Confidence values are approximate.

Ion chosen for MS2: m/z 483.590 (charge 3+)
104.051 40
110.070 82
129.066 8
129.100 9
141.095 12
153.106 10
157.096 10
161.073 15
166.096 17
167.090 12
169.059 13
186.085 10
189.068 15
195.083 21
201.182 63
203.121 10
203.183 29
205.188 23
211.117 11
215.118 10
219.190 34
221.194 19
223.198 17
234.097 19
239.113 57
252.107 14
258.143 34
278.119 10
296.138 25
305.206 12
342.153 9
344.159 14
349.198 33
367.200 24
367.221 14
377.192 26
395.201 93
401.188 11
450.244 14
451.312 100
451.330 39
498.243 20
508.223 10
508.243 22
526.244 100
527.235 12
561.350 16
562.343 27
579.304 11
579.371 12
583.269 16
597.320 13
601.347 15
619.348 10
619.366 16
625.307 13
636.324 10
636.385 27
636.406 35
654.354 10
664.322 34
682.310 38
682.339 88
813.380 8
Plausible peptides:
  HTGVMVGMGQK(itraq8) - near certain, 99%
Molecular formula: C54[13C]7H105N18[15N]O17S2
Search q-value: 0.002
Observed mass: 1447.748 Da
Fragment assignments: 451.312 y(1); 526.244 b(5); 395.201 b(4); 682.339 b(7); 110.070 immonium H; 239.113 b(2); 104.051 immonium M; 636.406 y(3); 664.322 b(7)-18; 258.143 internal-TGV; 562.343 y(2)-17; 377.192 b(4)-18; 296.138 b(3); 508.243 b(5)-18; 619.366 y(3)-17; 189.068 internal-GM; 161.073 internal-GM-28; 625.307 b(6); 597.320 y(9)-17^2; 579.371 y(2); 211.117 a(2); 186.085 internal-GQ; 157.096 internal-GV; 129.100 internal-GV-28; 813.380 b(8)

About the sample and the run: The material is from Arachis hypogaea. Experimental condition: run type: fraction series; material: shell; extract: high-pH reversed-phase peptide fraction; itraq channels: mixed treatment conditions. The digesting enzyme was trypsin. The instrument in this experiment was TripleTOF 5600.